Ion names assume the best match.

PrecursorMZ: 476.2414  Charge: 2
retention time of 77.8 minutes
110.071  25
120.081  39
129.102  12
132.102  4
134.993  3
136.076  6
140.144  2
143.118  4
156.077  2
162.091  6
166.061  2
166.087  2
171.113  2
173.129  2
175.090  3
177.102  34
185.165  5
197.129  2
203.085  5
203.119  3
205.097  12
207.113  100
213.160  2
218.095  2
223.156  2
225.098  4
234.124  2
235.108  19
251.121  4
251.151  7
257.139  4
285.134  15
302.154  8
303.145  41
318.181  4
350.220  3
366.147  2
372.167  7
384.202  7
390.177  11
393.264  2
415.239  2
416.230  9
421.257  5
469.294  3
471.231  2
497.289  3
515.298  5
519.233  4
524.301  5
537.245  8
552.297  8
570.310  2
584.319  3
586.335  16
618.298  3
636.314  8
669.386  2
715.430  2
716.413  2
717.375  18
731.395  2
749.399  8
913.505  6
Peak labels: 166.087 y1 +F, 303.145 y2 +H, 416.230 y3 +I, 515.298 y4 +V, 586.335 y5 +A, 717.375 y6 +M, 235.108 b2 +SF, 366.147 b3 +M, 285.134 y2-H2O, 497.289 y4-H2O, 207.113 a2, 143.118 internal-AV-CO, 171.113 internal-AV, 175.090 internal-MA-CO, 185.165 internal-VI-CO, 203.085 internal-MA, 213.160 internal-VI, 223.156 internal-IH-CO, 251.151 internal-IH, 302.154 internal-MAV, 350.220 internal-VIH, 415.239 internal-MAVI, 421.257 internal-AVIH, 110.071 immonium H, 120.081 immonium F
Peptide call: SFMAVIHF, 99%
Chemical formula: C46H66N10O10S
Calculated monoisotopic mass: 950.4684 Da
Precursor error: -0.2 ppm
Share of listed intensity explained: 63%
Cleavages seen: 6 of 7
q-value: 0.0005
Organism: Homo sapiens

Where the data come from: Organisms in this study: Escherichia coli and Homo sapiens. The sample: strain: A549; material: cells. Enzyme field: none; sample not digested. Instrument and fragmentation method: Orbitrap Exploris 480, HCD.